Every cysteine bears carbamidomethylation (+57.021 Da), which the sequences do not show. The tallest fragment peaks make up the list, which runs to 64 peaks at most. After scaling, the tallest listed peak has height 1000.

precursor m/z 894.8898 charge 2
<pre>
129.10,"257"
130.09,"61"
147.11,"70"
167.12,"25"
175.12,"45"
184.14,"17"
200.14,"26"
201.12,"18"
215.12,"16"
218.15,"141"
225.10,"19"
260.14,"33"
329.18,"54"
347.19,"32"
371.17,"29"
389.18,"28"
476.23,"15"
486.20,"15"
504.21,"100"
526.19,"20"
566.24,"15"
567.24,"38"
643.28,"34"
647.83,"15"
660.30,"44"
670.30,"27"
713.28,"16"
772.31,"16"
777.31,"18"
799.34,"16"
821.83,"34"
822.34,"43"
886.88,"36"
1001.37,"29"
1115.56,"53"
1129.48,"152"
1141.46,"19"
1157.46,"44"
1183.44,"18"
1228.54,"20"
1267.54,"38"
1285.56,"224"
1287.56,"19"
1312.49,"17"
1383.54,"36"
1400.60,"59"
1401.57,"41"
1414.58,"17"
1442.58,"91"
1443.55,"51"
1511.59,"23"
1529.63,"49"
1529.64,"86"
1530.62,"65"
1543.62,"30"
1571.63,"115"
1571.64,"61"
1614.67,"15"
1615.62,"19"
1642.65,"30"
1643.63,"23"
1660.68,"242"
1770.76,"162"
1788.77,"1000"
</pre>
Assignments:
m/z 147.11: y1
m/z 218.15: y2
m/z 347.19: y3
m/z 670.30: y6
m/z 799.34: y7
m/z 1129.48: y10
m/z 1228.54: y11
m/z 1285.56: y12
m/z 643.28: y12++
m/z 1400.60: y13
m/z 1529.64: y14
m/z 1660.68: y15
m/z 260.14: b2
m/z 389.18: b3
m/z 504.21: b4
m/z 660.30: b6
m/z 1442.58: b13
m/z 1571.63: b14
m/z 1642.65: b15
m/z 821.83: b15++
m/z 129.10: y1-H2O
m/z 130.09: y1-NH3
m/z 200.14: y2-H2O
m/z 201.12: y2-NH3
m/z 329.18: y3-H2O
m/z 1267.54: y12-H2O
m/z 1383.54: y13-NH3
m/z 1511.59: y14-H2O
m/z 1643.63: y15-NH3
m/z 822.34: y15-NH3++
m/z 371.17: b3-H2O
m/z 486.20: b4-H2O
m/z 713.28: b13-NH3++
m/z 777.31: b14-H2O++
m/z 1414.58: a13
m/z 1543.62: a14
m/z 1614.67: a15
m/z 1788.77: p
Proposed sequence: KMEDGVGCLETAEEAK, carrying a sodium ion in place of a proton (+21.982 Da) at an undetermined site (0.90)
Protein: Myosin-9 (Myh9, Q62812)

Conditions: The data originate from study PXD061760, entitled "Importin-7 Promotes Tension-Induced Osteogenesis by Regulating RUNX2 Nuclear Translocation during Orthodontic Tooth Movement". Material from Rattus norvegicus was analysed. The sample: material: bone marrow mesenchymal stem cells (lysate); pull-down: IgG control; extract: immunoprecipitate. Protease used: trypsin. Instrument = Q Exactive. Where isotope peaks gave a fragment's charge, it was converted to its singly charged m/z.